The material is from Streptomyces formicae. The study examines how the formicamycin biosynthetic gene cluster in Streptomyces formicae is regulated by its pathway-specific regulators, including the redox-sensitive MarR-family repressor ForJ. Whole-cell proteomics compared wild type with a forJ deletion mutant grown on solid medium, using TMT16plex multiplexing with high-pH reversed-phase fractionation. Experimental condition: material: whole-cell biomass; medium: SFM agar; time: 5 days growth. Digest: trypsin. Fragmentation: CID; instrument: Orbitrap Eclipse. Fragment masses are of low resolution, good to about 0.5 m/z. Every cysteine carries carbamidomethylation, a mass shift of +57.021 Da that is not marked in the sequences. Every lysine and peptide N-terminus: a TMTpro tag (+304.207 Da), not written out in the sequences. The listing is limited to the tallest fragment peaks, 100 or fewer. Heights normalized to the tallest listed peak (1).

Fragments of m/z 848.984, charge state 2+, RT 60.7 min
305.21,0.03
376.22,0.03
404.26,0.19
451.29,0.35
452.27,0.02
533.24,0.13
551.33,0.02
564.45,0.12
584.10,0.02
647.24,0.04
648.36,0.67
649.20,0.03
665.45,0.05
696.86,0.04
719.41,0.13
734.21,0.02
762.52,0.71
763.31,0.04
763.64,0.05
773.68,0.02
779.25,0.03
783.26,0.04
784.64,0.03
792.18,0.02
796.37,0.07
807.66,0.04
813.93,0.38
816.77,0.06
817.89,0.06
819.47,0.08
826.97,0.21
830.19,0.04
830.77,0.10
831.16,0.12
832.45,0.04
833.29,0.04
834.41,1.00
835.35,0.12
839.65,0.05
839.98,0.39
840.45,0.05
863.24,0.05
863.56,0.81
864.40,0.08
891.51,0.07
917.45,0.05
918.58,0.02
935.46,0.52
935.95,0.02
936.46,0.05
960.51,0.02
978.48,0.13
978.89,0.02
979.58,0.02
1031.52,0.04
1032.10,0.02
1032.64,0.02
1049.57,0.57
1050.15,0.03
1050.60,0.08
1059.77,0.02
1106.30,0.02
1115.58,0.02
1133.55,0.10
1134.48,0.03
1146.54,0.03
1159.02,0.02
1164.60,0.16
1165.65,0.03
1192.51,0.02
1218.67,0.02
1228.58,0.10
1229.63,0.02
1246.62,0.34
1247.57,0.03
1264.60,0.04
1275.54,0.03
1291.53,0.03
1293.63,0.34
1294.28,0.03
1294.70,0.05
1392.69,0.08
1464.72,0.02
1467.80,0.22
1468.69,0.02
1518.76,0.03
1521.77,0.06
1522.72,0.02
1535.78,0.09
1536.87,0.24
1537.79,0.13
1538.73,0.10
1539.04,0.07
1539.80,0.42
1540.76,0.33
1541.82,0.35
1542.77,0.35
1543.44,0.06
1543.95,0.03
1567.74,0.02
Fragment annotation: 376.22 = a1, 404.26 = b1, 451.29 = y1, 452.27 = y1 13C, 533.24 = b2, 564.45 = y2, 648.36 = b3, 649.20 = b3 13C, 665.45 = y3, 719.41 = b4, 762.52 = y4, 834.41 = b5, 835.35 = b5 13C, 839.98 = precursor-H2O 2+, 863.56 = y5, 864.40 = y5 13C, 917.45 = b6-H2O, 918.58 = b6-H2O 13C, 935.46 = b6, 960.51 = y6-H2O, 978.48 = y6, 1031.52 = y7-H2O, 1049.57 = y7, 1115.58 = b8-H2O, 1133.55 = b8, 1134.48 = b8 13C, 1146.54 = y8-H2O, 1164.60 = y8, 1165.65 = y8 13C, 1218.67 = a9, 1228.58 = b9-H2O, 1229.63 = b9-H2O 13C, 1246.62 = b9, 1247.57 = b9 13C, 1293.63 = y9
Top candidate: VEDADTPTLK
Estimated confidence: confident
Modifications: only the fixed ones; Monoisotopic mass: 1695.9540 Da; Explained intensity: 60%; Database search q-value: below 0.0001